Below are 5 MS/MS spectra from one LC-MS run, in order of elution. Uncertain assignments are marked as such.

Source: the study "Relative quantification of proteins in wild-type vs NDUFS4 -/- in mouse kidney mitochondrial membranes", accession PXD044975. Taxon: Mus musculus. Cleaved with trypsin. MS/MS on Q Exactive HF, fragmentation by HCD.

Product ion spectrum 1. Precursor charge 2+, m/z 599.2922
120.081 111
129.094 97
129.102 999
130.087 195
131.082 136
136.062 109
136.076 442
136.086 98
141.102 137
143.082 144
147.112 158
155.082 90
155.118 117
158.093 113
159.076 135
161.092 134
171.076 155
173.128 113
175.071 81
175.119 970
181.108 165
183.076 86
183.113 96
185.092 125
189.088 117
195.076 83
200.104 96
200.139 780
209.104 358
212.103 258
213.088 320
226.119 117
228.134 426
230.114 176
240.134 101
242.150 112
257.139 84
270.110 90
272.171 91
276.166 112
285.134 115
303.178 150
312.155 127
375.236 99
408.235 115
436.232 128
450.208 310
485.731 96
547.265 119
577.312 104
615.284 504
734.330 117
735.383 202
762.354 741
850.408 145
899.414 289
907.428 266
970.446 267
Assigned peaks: y1 175.119, a2 200.139, y7 762.354, y6 615.284, b2 228.134, y8^2 450.208, y8 899.414, y9 970.446, b4 436.232, b6-NH3^2 312.155, a4 408.235, y1-NH3 158.093, imm F 120.081, y9^2 485.731
Call: NIAHFGGNPDR, probability 99%
Modifications: none | Molecular formula: C51H76N18O16 | Calculated monoisotopic mass: 1196.5687 Da | Order not shown by the fragments: N1-I2, G6-D10

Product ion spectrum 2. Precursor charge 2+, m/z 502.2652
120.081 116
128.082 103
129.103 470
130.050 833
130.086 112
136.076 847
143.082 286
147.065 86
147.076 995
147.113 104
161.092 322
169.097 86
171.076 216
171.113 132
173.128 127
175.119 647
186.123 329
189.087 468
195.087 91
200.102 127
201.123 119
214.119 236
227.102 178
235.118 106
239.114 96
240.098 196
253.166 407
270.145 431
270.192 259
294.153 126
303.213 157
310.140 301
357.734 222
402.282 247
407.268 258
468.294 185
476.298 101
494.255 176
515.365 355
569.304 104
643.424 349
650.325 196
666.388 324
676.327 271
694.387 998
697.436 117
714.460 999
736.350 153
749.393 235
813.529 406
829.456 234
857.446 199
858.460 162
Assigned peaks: b6 694.387, y1 147.076, imm Y 136.076, y1-NH3 130.050, b2-NH3 253.166, y2 310.140, b2 270.192, a7 829.456, b7 857.446, b4 468.294
Call: IRPTPEYQ, probability 95%
Modifications: none | Molecular formula: C45H70N12O14 | Calculated monoisotopic mass: 1002.5134 Da | Order not shown by the fragments: I1-R2, P3-T4, P5-E6

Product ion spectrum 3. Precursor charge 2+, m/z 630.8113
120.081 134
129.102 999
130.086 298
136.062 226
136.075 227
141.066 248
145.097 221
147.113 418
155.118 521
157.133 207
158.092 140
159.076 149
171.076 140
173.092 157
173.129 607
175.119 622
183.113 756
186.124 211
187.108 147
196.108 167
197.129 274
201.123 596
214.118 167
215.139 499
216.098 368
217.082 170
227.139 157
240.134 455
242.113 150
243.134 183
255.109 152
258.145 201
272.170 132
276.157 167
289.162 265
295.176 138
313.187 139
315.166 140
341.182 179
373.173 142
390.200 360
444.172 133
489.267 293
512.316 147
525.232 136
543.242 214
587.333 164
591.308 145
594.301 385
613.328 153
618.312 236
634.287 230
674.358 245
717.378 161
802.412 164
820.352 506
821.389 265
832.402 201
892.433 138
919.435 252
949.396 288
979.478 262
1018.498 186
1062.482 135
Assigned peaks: y1 175.119, a2 215.139, y8 674.358, y11 1018.498, b2 243.134, y7 587.333, y9 802.412, y1-NH3 158.092
Call: EITDQSGGAGGLR, probability 70%

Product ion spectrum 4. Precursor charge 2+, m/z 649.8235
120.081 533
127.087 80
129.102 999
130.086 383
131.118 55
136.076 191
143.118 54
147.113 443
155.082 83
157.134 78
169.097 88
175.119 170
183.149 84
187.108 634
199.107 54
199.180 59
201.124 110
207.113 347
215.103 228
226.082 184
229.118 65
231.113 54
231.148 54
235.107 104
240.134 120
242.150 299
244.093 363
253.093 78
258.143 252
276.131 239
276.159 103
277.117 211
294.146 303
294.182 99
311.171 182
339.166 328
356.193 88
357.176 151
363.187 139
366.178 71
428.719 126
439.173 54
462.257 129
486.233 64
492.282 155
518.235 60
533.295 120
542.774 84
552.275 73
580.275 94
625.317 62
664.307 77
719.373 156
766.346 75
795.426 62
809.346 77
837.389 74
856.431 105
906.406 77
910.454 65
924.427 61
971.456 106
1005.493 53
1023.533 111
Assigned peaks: y1-H2O 129.102, a2 187.108, y1 147.113, y1-NH3 130.086, y2-H2O 258.143, b2 215.103, y6 719.373, y4 462.257, y7^2 428.719, y5 533.295, y8 971.456, y7 856.431, y2 276.159, b5 580.275, y9^2 542.774, b8-H2O 906.406, b6 766.346, b7 837.389, a5 552.275, internal IDH 366.178, y8^2 486.233, b8 924.427, internal DHW 439.173
Call: DVIDHWASVEK, probability 99%
Modifications: none | Molecular formula: C58H87N15O19 | Calculated monoisotopic mass: 1297.6303 Da | Order not shown by the fragments: D1-V2

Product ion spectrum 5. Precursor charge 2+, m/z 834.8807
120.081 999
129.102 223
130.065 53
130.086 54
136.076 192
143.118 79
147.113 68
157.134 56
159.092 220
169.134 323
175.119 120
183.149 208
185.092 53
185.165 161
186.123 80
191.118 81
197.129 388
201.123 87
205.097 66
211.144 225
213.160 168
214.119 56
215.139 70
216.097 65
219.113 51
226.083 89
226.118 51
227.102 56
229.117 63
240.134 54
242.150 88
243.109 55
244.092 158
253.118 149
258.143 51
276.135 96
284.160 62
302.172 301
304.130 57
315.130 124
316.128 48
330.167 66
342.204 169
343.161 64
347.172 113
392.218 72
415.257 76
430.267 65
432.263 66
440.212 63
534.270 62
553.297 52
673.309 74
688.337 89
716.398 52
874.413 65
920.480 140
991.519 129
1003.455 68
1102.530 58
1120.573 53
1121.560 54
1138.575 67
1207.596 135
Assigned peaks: imm F 120.081, imm W 159.092, y2 253.118, internal NEA 315.130, b6 688.337, b11^2 673.309, b8 1003.455, b7 874.413, internal EVN 343.161, b9 1102.530, b2-H2O 240.134, b2 258.143
Call: KEDIAMWEVNEAFS, probability 85%
Modifications: none | Molecular formula: C74H109N17O25S | Calculated monoisotopic mass: 1667.7501 Da | Order not shown by the fragments: K1-E2, D3-M6, N10-E11, F13-S14